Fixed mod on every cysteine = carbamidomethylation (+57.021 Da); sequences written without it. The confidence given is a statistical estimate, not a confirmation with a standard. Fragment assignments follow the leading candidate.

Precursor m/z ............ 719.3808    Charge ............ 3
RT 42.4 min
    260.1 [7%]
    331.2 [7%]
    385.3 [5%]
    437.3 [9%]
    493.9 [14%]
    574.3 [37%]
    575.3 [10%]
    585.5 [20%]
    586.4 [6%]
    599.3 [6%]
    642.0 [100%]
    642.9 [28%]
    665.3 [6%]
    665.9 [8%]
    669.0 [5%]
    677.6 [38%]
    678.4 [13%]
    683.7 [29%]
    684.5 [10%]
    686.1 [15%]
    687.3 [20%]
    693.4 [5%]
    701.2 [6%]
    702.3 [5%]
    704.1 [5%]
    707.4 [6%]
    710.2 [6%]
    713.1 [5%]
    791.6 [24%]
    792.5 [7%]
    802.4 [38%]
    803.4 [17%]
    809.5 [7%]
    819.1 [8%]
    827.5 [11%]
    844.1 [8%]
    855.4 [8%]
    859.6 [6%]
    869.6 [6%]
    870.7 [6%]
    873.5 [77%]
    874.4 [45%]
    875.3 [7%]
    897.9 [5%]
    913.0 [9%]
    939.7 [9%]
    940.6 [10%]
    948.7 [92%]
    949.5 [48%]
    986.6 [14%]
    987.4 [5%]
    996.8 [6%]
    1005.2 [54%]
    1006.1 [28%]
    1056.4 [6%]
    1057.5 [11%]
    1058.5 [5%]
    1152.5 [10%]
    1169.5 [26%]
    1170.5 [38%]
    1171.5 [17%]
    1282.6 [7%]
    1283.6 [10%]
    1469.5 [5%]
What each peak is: y2 (260.1); y3 (331.2); y5 (574.3); y6 (687.3); y7 (802.4); y8 (873.5); y8²⁺ (437.3); y9 (986.6); y9²⁺ (493.9); y12²⁺ (665.3); y15²⁺ (844.1); b6 (599.3); b8 (827.5); b10 (1057.5); b11 (1170.5); b12 (1283.6); b12²⁺ (642.0); b13²⁺ (677.6); b18²⁺ (948.7); b19²⁺ (1005.2); y8-H2O (855.4); b8-H2O (809.5); b11-H2O (1152.5); b13-H2O²⁺ (669.0); y5 M+1 (575.3); y7 M+1 (803.4); y8 M+1 (874.4); y9 M+1 (987.4); b10 M+1 (1058.5); b11 M+1 (1171.5)
ID: LSVGLEDIN(+0.98)DLIADLDQALK
Reliability: probable
Other possibilities: LSVGLEDINDLIADLDQALK via the M+1 peak, unlikely
The extra dalton could be deamidation or an isotope peak.
PTMs: deamidation on N9
Monoisotopic mass: 2155.1260 Da
Mass error: -2.5 ppm
Share of listed intensity explained: 65%
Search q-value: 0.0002

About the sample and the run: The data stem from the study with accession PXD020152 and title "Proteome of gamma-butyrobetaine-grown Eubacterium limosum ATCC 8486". Biological source: Eubacterium limosum. The sample: strain: ATCC 8486; genome: CP019962.1; material: cells; treatment: gamma-butyrobetaine as growth substrate; dose: 50 mM; medium: defined anaerobic low salt medium. The proteins had been digested by trypsin. Instrument of acquisition: Orbitrap Fusion. Expect fragment mass errors of up to 0.5 m/z.